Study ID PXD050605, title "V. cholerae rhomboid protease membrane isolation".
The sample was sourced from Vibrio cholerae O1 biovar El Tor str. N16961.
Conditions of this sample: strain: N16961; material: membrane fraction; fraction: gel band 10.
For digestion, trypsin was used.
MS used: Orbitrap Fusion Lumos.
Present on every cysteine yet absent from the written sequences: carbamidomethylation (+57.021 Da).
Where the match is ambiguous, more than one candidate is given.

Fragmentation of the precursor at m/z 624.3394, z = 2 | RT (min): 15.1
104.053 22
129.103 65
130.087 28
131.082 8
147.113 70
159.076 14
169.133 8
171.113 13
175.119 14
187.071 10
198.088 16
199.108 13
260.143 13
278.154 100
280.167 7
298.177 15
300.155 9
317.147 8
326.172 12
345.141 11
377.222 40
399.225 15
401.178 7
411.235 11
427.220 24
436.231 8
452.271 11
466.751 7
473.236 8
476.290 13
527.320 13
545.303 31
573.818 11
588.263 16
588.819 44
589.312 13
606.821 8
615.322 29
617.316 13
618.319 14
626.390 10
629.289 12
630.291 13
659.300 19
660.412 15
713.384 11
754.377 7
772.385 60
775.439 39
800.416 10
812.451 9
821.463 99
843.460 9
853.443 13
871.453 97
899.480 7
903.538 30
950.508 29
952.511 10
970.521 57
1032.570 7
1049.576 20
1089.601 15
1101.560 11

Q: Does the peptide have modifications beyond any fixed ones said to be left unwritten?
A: Modifications to report: none.

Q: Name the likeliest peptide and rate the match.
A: ASGEKDALVVMK 0.99

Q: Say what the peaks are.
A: 104.05 immonium M, 129.10 y(1)-H2O, 130.09 y(1)-NH3, 131.08 a(2), 147.11 y(1), 159.08 b(2), 187.07 internal-GE, 198.09 b(3)-H2O, 260.14 y(2)-H2O, 278.15 y(2), 300.16 internal-DAL, 317.15 a(4), 345.14 b(4), 377.22 y(3), 399.23 internal-DALV, 436.23 b(9)++, 452.27 y(8)++, 473.24 b(5), 476.29 y(4), 545.30 y(10)++, 588.26 b(6), 588.82 y(11)++, 659.30 b(7), 660.41 y(6), 754.38 b(8)-H2O, 772.39 b(8), 775.44 y(7), 843.46 a(9), 853.44 b(9)-H2O, 871.45 b(9), 903.54 y(8), 952.51 b(10)-H2O, 970.52 b(10), 1032.57 y(9), 1089.60 y(10), 1101.56 b(11)

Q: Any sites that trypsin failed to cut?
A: 1, namely after K5.